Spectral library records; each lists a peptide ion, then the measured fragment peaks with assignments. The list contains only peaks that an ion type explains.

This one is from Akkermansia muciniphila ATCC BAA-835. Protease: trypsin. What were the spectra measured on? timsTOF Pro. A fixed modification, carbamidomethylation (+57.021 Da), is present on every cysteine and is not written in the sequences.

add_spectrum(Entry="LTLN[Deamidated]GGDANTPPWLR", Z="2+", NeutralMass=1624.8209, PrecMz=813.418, MZ=[310.215, 410.202, 500.271, 571.329, 668.386, 706.347, 769.434, 857.406, 883.474, 954.522, 958.444, 1298.606, 1411.688, 1512.737, 1625.824], i=[6, 21, 4, 9, 42, 28, 6, 4, 7, 5, 6, 11, 34, 9, 100], assignment=["b3-18", "internal NTPP", "b5", "y4", "y5", "y13(2+)", "y6", "b9", "y7", "y8", "b10", "y12", "y13", "y14", "precursor"])
Certainty: highly likely, 95%

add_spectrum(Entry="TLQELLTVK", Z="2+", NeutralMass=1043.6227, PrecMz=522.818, MZ=[246.178, 343.196, 347.228, 454.233, 460.309, 472.295, 484.271, 568.296, 573.395, 585.323, 702.438, 781.442, 812.487, 830.493, 1044.622], i=[5, 7, 4, 4, 38, 4, 7, 11, 35, 13, 54, 5, 9, 100, 11], assignment=["y2", "b3", "y3", "b4-18", "y4", "y8(2+)", "internal LQEL", "b5-17", "y5", "b5", "y6", "b7-18", "y7-18", "y7", "precursor"])
Certainty: almost certain, 99%